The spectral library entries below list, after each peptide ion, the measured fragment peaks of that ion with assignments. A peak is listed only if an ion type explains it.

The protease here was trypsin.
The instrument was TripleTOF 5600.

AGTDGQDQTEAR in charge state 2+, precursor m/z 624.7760
175.119 55 y1+
217.082 37 internal TD
246.158 92 y2+
301.112 30 internal DGQ
327.132 46 b4-H2O+
375.197 55 y3+
476.245 103 y4+
510.218 30 y9++
512.205 56 b6-H2O+
530.213 37 b6+
560.748 58 y10++
586.296 37 y5-H2O+
587.281 28 y5-NH3+
589.237 28 y11++
604.296 84 y5+
627.228 28 b7-H2O+
719.329 197 y6+
829.366 28 y7-H2O+
830.372 28 y7-NH3+
847.396 111 y7+
904.413 208 y8+
1003.421 28 b10+
1019.418 112 y9+
1102.472 28 y10-H2O+
1120.486 28 y10+
1248.545 999 precursor+
Confidence in the match: very high

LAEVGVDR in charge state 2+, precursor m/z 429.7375
102.053 132 immonium E
157.130 323 a2+
158.092 195 y1-NH3+
175.122 294 y1+
185.131 350 b2+
272.125 132 y2-H2O+
273.117 354 y2-NH3+
290.146 132 y2+
314.165 220 b3+
389.214 106 y3+
446.240 405 y4+
545.311 350 y5+
656.337 268 y6-H2O+
674.344 999 y6+
684.346 87 b7+
745.381 241 y7+
Confidence in the match: very high

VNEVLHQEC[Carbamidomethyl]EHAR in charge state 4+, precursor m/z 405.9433
110.070 999 immonium H
175.121 140 y1+
209.106 140 internal HA
216.101 168 internal NE-CO
229.116 148 internal EV
244.092 168 internal NE
246.157 340 y2+
251.151 372 internal LH
383.216 427 y3+
392.158 113 y6-H2O++
456.687 145 y7-NH3++
508.247 169 internal LHQE
512.259 260 y4+
533.718 259 y8++
590.264 171 y9++
639.803 120 y10++
672.298 196 y5+
783.316 191 y6-H2O+
801.329 84 y6+
912.365 196 y7-NH3+
929.391 534 y7+
Confidence in the match: very high